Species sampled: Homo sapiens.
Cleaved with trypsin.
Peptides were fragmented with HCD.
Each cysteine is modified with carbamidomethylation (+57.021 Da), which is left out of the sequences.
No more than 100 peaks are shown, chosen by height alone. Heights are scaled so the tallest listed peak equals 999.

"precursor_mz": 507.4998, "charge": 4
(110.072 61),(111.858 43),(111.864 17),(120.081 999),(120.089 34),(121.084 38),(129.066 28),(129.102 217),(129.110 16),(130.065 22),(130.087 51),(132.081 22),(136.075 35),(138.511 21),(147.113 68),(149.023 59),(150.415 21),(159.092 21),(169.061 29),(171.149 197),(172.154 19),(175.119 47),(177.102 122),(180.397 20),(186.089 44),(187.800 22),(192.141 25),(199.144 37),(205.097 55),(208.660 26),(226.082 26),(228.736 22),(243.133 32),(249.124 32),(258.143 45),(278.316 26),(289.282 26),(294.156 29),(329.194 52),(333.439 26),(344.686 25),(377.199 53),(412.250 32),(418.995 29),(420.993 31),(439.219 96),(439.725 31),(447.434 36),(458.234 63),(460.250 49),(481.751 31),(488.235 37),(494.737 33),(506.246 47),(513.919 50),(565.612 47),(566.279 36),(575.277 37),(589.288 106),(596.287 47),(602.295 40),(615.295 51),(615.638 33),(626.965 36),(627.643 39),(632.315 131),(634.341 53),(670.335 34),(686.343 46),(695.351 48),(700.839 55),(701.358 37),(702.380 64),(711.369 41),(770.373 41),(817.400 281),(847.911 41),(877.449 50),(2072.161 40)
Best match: FGQGVHHGLSEGWKETEK picked at isotope +1
Chance of being right: 90%
PTMs: none
Intensity explained: 51%
Source protein: Suprabasin (SBSN, Q6UWP8)
Protein's organism: Homo sapiens
Precursor neutral mass: 2025.970 Da (M+1 peak)
Assignments: 120.081 = imm. F, 129.102 = y1-H2O, 632.315 = y11++, 177.102 = a2, 439.219 = y7++, 147.113 = y1, 458.234 = b9-H2O++, 110.072 = imm. H, 700.839 = y12++, 205.097 = b2, 377.199 = y3, 634.341 = y5, 130.087 = y1-NH3, 877.449 = y7, 258.143 = y2-H2O, 186.089 = internal GQ, 121.084 = imm. F iso1, 575.277 = b11++, 488.235 = y4-H2O, 626.965 = y17+++, 566.279 = b11-H2O++, 494.737 = y8-H2O++, 294.156 = internal GVH, 159.092 = imm. W